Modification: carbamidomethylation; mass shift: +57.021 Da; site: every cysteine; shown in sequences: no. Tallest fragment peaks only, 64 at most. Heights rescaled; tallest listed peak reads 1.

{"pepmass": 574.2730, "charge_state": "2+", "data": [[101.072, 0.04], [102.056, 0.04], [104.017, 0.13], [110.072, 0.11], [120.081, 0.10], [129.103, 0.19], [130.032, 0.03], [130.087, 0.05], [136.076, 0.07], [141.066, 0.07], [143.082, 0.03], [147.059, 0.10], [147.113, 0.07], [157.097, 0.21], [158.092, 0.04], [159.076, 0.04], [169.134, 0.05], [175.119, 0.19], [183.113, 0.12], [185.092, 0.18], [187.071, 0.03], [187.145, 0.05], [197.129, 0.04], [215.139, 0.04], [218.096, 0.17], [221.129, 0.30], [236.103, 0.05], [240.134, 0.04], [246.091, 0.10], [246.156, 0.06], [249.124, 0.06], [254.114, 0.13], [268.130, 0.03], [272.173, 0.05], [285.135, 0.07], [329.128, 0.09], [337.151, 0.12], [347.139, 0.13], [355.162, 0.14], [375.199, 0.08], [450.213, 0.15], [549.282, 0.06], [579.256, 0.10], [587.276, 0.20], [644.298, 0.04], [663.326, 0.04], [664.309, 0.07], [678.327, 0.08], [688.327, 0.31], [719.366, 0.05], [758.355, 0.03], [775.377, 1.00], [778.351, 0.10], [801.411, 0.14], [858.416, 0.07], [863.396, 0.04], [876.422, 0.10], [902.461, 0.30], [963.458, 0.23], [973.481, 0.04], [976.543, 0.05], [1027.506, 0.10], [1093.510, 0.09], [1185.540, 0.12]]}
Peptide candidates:
* SPSTPVEGSMR [0.99]
Formula: C46H78N14O18S | Calculated mass: 1146.5339 Da | Backbone bonds with an ion: 7 of 10 | Stretches of unproven order: S1-P2, G8-M10
Explained peaks:
- y7, 775.38
- y9, 963.46
- a2, 157.10
- y1, 175.12
- b2, 185.09
- y4, 450.21
- b4-H2O, 355.16
- b3-H2O, 254.11
- y8, 876.42
- y5, 579.26
- y6, 678.33
- y8-H2O, 858.42
- y1-NH3, 158.09
- immonium E, 102.06
- y7-NH3, 758.36

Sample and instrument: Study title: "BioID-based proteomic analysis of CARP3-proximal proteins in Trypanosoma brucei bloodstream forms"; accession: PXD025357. The specimen is from Trypanosoma brucei. Conditions of this sample: material: cells; time: bloodstream form. Cleavage enzyme: trypsin. Acquisition instrument: Q Exactive. The software merged each recognised isotope cluster into one peak at charge 1.